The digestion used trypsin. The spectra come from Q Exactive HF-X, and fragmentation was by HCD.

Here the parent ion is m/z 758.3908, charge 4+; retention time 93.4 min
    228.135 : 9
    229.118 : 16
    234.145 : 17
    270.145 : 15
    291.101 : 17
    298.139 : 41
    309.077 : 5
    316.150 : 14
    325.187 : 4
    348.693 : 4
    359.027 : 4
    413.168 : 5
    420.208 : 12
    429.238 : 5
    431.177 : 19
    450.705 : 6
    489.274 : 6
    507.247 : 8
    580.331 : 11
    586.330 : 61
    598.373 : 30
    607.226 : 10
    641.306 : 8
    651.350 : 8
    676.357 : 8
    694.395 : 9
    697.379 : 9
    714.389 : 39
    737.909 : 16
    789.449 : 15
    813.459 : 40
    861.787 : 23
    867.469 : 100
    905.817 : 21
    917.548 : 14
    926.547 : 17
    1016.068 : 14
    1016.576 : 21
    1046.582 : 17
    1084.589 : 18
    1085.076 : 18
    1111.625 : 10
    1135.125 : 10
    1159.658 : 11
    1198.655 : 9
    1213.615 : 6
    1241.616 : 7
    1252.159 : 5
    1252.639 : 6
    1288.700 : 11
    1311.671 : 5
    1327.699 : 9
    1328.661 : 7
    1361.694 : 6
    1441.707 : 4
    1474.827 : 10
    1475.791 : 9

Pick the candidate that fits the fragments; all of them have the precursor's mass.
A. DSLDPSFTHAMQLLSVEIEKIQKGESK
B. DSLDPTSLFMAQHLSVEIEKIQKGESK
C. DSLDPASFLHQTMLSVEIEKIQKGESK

The answer is A, DSLDPSFTHAMQLLSVEIEKIQKGESK. Per candidate, the matched b and y ions number 20 for A, 17 for B and 17 for C.

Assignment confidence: confident
Matched peaks:
internal LD 229.12
y2 234.15
b3-H2O 298.14
b3 316.15
b4-H2O 413.17
y4 420.21
b4 431.18
y10^2 580.33
internal PSFTHA 641.31
y6 676.36
y12^2 694.40
y13^2 737.91
y7 789.45
y23^3 867.47
y24^3 905.82
y8 917.55
y18^2 1016.07
y18^2+i 1016.58
y9 1046.58
y19^2 1084.59
y20^2 1135.13
y10 1159.66
y22^2 1252.16
y11 1288.70
y13 1474.83